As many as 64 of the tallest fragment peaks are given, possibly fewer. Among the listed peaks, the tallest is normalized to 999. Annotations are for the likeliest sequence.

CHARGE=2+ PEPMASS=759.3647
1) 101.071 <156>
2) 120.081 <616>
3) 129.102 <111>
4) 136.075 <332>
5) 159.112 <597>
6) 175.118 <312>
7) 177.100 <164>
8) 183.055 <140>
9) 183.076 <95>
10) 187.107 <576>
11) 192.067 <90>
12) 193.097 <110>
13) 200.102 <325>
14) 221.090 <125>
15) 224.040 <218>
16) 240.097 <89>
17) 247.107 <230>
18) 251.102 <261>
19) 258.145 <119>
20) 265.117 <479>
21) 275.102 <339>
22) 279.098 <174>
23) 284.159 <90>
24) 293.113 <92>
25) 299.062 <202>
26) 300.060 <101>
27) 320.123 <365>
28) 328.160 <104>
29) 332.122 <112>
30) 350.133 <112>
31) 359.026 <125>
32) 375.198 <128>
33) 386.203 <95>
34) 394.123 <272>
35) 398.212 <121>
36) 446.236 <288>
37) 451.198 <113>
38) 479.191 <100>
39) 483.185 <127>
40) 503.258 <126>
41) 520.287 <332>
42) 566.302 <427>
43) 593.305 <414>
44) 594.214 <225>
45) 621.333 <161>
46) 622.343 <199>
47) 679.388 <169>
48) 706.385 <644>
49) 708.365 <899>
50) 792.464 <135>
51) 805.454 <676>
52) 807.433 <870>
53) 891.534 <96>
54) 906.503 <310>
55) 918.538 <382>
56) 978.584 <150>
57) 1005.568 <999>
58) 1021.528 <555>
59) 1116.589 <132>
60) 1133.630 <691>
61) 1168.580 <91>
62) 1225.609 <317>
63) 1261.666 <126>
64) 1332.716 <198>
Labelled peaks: 120.08 [immonium F], 136.08 [immonium Y], 175.12 [y1], 265.12 [a2], 275.10 [b2-H2O], 293.11 [b2], 320.12 [internal GFD], 332.12 [b3-H2O], 350.13 [b3], 479.19 [b4-H2O], 483.19 [internal YGFD], 503.26 [y4-NH3], 520.29 [y4], 594.21 [b5-H2O], 621.33 [y5], 708.37 [y6], 807.43 [y7], 906.50 [y8], 1021.53 [y9], 1225.61 [y11]
Putative peptide: EYGFDVVSTPTFR
Assignment confidence: 0.99
Molecular formula: C70H100N16O22 | Calculated monoisotopic mass: 1516.7198 Da | Precursor error: -3.3 ppm | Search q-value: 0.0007 | Measured neutral mass: 1516.715 Da | Order taken from the database: E1-Y2, P10-F12
Probably mixed in: DYDFSVLLPAHNK (2+), giving 279.10 [b2], 394.12 [b3], 398.21 [y3], 566.30 [y5], 679.39 [y6], 891.53 [y8]

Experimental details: enzyme=trypsin. Note that the instrument was Q Exactive HF.